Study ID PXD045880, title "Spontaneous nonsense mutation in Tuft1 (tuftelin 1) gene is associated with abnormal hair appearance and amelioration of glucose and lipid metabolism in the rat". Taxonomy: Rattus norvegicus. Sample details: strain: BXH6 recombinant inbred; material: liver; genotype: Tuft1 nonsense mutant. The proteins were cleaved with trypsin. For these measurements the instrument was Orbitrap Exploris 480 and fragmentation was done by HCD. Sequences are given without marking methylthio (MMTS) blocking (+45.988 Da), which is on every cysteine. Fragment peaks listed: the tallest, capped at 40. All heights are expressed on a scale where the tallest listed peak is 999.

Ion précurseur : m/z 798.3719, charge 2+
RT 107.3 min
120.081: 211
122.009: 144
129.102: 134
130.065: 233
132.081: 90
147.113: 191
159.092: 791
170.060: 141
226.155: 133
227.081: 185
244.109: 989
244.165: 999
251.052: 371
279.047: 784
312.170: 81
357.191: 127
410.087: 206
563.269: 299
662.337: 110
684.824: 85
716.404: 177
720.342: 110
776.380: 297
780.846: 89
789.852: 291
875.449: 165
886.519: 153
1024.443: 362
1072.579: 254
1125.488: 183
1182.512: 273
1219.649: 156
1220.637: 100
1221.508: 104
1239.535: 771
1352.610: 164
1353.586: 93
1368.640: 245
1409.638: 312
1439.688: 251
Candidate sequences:
- WGLGGTCVNVGCIPK, 0.90
Modifications: only the fixed ones
Error: +10.3 ppm
Bond coverage: 12 of 14
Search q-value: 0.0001
Peak annotations: 147.113: y1; 244.165: y2; 563.269: y5; 662.337: y6; 776.380: y7; 875.449: y8; 1024.443: y9; 1125.488: y10; 1182.512: y11; 1239.535: y12; 1352.610: y13; 1409.638: y14; 244.109: b2; 357.191: b3; 129.102: y1-H2O; 226.155: y2-H2O; 789.852: prec-NH3²⁺; 251.052: TC internal; 159.092: immonium W